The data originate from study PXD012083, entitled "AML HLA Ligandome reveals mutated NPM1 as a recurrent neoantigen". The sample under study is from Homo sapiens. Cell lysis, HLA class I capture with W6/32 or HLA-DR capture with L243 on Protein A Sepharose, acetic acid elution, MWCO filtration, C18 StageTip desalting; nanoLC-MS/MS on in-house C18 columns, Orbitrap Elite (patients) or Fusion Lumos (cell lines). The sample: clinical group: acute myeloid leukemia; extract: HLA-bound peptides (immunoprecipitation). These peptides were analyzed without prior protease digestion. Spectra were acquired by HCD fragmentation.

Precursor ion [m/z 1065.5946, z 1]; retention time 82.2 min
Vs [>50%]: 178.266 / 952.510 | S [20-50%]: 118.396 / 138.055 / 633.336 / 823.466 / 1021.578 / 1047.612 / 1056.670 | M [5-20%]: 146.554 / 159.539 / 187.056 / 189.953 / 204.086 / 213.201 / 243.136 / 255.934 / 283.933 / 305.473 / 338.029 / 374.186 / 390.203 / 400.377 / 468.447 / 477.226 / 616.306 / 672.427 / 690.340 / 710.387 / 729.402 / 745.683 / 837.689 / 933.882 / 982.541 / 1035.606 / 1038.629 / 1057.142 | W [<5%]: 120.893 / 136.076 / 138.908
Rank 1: IEFSRLTSL
Confidence: very high, 99%
Matched intensity: 31% | Cleavages seen: 4 of 8 | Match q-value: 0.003 | From protein: Eukaryotic translation initiation factor 3 subunit A (EIF3A, Q14152) | Residues: 450-458 | Protein's organism: Homo sapiens | Measured neutral mass: 1064.587 Da | Stretches of unproven order: S4-R5, L6-L9
Annotation: 823.466 y7 | 952.510 y8 +E | 243.136 b2 +IE | 390.203 b3 +F | 633.336 b5 +SR | 616.306 b5-NH3